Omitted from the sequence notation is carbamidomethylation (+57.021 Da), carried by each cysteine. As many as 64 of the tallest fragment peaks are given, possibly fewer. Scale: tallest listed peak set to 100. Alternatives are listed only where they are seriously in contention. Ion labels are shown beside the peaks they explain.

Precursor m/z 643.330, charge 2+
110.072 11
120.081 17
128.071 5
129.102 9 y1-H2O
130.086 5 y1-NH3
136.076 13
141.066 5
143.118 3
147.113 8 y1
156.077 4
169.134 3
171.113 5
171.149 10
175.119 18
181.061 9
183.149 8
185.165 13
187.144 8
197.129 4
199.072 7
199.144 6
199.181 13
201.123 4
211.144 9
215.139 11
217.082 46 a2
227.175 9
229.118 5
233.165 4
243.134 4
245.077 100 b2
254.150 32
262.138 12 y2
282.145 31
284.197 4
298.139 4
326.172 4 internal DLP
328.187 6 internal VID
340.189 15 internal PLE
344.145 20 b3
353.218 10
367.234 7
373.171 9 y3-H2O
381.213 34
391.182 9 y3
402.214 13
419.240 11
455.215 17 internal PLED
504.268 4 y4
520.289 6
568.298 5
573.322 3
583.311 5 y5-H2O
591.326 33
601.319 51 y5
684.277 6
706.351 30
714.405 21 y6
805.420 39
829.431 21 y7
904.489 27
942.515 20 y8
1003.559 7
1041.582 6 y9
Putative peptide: DEVIDLPLEDK (confidence 99%)
Chemical formula: C56H92N12O22 | Matched intensity: 43% | Bonds covered: 9 of 10 | Source protein: Enhanced level of genomic instability 1 (LOC118272414, A0A9R0D8S4) | Position in protein: 257-267 | Observed mass: 1284.645 Da

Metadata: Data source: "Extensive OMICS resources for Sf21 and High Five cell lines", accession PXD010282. Species listed for the study: Spodoptera frugiperda and Trichoplusia ni. Experimental condition: strain: Sf21; material: cells; extract: tryptic peptides, high pH reversed-phase prefractionated; method: MaxQuant Andromeda peak list, HCD FTMS. enzyme=trypsin. The peak lists were processed by MaxQuant, which moves fragments of known charge to their 1+ m/z.